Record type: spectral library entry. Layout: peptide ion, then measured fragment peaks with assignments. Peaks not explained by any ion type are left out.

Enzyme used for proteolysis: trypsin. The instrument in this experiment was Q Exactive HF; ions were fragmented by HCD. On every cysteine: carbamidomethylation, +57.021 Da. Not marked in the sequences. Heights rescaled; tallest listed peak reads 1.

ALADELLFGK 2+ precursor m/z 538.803
120.081	0.126 = imm. F
129.102	0.111 = y1-H2O
157.134	1.000 = a2
185.129	0.315 = b2
204.134	0.105 = y2
351.201	0.309 = y3
429.195	0.079 = int LADE
464.287	0.076 = y4
706.413	0.083 = y6
821.433	0.095 = y7
892.473	0.489 = y8
Probability correct: 99%

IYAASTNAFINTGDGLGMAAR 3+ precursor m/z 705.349
104.053	0.193 = imm. M
120.081	0.956 = imm. F
136.076	0.827 = imm. Y
175.119	0.285 = y1
216.098	0.233 = int TN
228.133	0.070 = int IN
249.160	0.783 = a2
277.155	0.624 = b2
287.136	0.067 = int TNA
317.187	0.102 = y3
333.154	0.061 = int NAF
348.189	0.217 = b3
448.228	0.068 = y4
505.255	1.000 = y5
618.337	0.066 = y6
675.359	0.581 = y7
790.381	0.115 = y8
792.383	0.265 = b8
847.410	0.598 = y9
939.443	0.069 = b9
948.450	0.249 = y10
1044.484	0.245 = y11-H2O
1045.475	0.250 = y11-NH3
1062.504	0.499 = y11
1158.543	0.088 = y12-NH3
Probability correct: 99%